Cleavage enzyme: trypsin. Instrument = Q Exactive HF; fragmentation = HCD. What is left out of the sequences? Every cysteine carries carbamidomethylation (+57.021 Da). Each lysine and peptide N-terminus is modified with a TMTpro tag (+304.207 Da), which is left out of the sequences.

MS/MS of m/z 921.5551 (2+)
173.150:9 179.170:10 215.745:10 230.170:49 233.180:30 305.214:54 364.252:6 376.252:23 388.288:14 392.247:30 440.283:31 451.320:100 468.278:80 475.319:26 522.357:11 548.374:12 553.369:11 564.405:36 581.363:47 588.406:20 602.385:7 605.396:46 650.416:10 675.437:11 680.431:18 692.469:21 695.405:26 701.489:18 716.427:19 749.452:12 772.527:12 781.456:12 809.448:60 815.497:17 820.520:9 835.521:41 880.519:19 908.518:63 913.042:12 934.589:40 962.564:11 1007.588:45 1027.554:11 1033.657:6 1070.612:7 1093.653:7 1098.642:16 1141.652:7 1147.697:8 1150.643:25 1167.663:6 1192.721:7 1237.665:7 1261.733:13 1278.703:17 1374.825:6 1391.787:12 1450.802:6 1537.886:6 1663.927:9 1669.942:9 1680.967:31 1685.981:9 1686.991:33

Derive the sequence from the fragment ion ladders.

Precursor at m/z 921.5551 and 2+, hence neutral mass 1841.096 Da.

y ladder as read from the C-terminus, with water plus a proton (19.018) as the base:
y1 451.320: +432.302 = K(+304.21)
y2 564.405: +113.085 = L/I
y3 692.469: +128.064 = Q
y4 835.521: +143.052 = E(+14.02)
y5 934.589: +99.068 = V
y6 1033.657: +99.068 = V
y7 1147.697: +114.040 = N
y9 1374.825: +227.128 = tentatively A + R, or L/I + N, or Q + V, order unknown
From: last y ion; to: whole peptide (MH+); difference: 467.28 = Y with the terminal +304.21

b ladder as read from the N-terminus, with a proton (1.007) as the base:
b1 468.278: +467.271 = Y with the terminal +304.21
b2 581.363: +113.085 = L/I
b3 695.405: +114.042 = N
b4 809.448: +114.043 = N
b5 908.518: +99.070 = V
b6 1007.588: +99.070 = V
b7 1150.643: +143.055 = E(+14.02)
b8 1278.703: +128.060 = Q
b9 1391.787: +113.084 = L/I
Going from the last b ion to the whole peptide (MH+ minus water): 432.31 = K(+304.21)

The peptide in the match is YLNNVVE(+14.02)QLK, at 1841.091 Da by calculation. The steps do not tell L from I, so the letters chosen there are not shown by the ladders.

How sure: very likely
Explained peaks: 305.214 is tag ion | 440.283 is a1 | 451.320 is y1 | 468.278 is b1 | 553.369 is a2 | 564.405 is y2 | 581.363 is b2 | 675.437 is y3-NH3 | 692.469 is y3 | 695.405 is b3 | 781.456 is a4 | 809.448 is b4 | 835.521 is y4 | 880.519 is a5 | 908.518 is b5 | 913.042 is prec-NH3^2 | 934.589 is y5 | 1007.588 is b6 | 1033.657 is y6 | 1147.697 is y7 | 1150.643 is b7 | 1278.703 is b8 | 1374.825 is y9 | 1391.787 is b9